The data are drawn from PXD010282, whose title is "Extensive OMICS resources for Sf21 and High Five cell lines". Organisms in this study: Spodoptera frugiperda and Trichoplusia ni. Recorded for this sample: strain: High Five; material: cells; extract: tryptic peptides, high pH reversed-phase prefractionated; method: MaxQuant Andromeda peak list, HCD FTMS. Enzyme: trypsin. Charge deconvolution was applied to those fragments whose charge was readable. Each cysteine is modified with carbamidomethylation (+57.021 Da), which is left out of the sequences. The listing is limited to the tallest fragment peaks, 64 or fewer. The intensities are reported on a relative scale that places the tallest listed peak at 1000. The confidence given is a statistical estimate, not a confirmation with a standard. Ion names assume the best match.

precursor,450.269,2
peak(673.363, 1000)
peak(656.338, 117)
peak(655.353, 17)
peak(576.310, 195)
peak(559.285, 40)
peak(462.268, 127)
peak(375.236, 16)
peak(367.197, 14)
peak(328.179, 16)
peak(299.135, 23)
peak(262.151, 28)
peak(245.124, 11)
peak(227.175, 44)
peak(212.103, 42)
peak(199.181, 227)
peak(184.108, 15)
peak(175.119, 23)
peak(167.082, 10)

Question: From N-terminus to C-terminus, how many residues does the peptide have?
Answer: 8 residues.

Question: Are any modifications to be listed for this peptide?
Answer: The answer is no.

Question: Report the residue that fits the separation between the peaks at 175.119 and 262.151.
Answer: Gap 87.032: serine (S), residue mass 87.032.

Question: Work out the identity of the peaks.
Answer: 175.119 (y1) | 184.108 (int PN-CO) | 199.181 (a2) | 212.103 (int PN) | 227.175 (b2) | 245.124 (y2-NH3) | 262.151 (y2) | 299.135 (int PNS) | 328.179 (y6-H2O++) | 375.236 (y3) | 462.268 (y4) | 559.285 (y5-NH3) | 576.310 (y5) | 655.353 (y6-H2O) | 656.338 (y6-NH3) | 673.363 (y6)

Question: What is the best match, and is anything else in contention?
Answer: IIPNSISR
Conf.: near certain

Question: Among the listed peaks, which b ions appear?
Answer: b2.

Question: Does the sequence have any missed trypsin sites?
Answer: No missed cleavages.

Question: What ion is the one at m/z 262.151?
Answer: The peak at m/z 262.151 is the ion y2, which here means the last 2 residues (SR), charge 1+.

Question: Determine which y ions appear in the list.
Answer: y1, y2, y3, y4, y5 and y6.